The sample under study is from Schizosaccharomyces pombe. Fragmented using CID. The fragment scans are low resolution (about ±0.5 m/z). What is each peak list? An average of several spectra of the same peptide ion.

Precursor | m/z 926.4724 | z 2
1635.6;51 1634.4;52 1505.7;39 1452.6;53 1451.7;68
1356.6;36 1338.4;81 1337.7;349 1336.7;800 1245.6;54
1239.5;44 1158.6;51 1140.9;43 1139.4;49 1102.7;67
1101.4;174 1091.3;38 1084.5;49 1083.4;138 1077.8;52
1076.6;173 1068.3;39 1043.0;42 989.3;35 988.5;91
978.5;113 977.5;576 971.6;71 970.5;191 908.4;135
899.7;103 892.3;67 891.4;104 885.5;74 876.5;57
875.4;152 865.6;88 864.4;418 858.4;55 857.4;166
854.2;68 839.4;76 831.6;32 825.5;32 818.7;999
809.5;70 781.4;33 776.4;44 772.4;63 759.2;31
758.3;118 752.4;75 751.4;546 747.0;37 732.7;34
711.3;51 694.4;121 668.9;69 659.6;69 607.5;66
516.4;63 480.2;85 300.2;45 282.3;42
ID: ESPSDPYVLLGSFLEAK (confidence 0.99)
Mods: none; Calculated monoisotopic mass: 1850.9302 Da; Explained intensity: 77%; Protein match: Hsp90 co-chaperone Cdc37 (cdc37, O94740); Organism: Schizosaccharomyces pombe; Order taken from the database: E1-S2, P3-S4, P6-Y7, F13-L14, E15-K17
Annotated peaks: 818.7 -> y15 2+, 1336.7 -> y12, 977.5 -> y9, 751.4 -> y7, 864.4 -> y8, 1337.7 -> y12 13C, 970.5 -> b9-H2O, 1101.4 -> b10, 1076.6 -> y10, 857.4 -> b8-H2O, 875.4 -> b8, 1083.4 -> b10-H2O, 694.4 -> y6, 758.3 -> b7-H2O, 978.5 -> y9 13C, 988.5 -> b9, 865.6 -> y8 13C, 480.2 -> y9-H2O 2+, 752.4 -> y7 13C, 971.6 -> b9-H2O 13C, 668.9 -> y12 2+, 1451.7 -> y13, 607.5 -> y5, 876.5 -> b8 13C, 858.4 -> b8-H2O 13C, 1245.6 -> b12, 1452.6 -> y13 13C, 1158.6 -> b11, 1084.5 -> b10-H2O 13C, 776.4 -> b7, 1505.7 -> b14, 759.2 -> b7-H2O 13C